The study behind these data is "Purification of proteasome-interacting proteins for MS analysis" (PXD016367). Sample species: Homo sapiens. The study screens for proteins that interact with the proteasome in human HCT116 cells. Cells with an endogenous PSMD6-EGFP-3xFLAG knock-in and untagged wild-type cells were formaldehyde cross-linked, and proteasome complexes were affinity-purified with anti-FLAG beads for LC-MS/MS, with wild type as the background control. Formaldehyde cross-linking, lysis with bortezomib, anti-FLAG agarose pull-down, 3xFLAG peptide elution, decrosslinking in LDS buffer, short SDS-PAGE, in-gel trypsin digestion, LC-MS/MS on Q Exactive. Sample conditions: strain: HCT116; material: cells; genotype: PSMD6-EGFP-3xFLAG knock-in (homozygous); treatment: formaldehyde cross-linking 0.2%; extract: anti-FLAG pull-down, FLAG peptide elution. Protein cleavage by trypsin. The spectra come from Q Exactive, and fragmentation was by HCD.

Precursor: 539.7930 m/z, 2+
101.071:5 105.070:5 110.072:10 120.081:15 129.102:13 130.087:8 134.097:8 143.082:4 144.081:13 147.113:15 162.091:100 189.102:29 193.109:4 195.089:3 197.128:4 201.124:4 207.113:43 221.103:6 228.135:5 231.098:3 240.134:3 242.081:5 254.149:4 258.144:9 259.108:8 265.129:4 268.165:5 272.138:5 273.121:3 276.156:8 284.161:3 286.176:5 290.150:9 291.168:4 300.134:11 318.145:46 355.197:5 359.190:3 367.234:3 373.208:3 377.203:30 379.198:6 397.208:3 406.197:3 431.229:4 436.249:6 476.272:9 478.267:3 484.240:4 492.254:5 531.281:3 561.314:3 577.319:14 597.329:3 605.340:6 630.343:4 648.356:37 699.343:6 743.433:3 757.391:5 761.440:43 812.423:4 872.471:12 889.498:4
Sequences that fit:
#1 (ac)-FQIATVTEK 85%
Modifications: acetylation on the N-terminus
Mass error: +0.8 ppm
Share of listed intensity explained: 65%
Neutral mass: 1077.571 Da
Assigned peaks: 147.113 y1 | 276.156 y2 | 377.203 y3 | 476.272 y4 | 577.319 y5 | 648.356 y6 | 761.440 y7 | 889.498 y8 | 318.145 b2 | 431.229 b3 | 129.102 y1-H2O | 130.087 y1-NH3 | 258.144 y2-H2O | 359.190 y3-H2O | 630.343 y6-H2O | 743.433 y7-H2O | 872.471 y8-NH3 | 436.249 y8-H2O^2 | 300.134 b2-H2O | 162.091 a1 | 290.150 a2 | 531.281 p-NH3^2 | 201.124 int(TV) | 231.098 int(TE) | 268.165 int(IAT-H2O) | 286.176 int(IAT) | 373.208 int(ATVT) | 101.071 immonium Q | 120.081 immonium F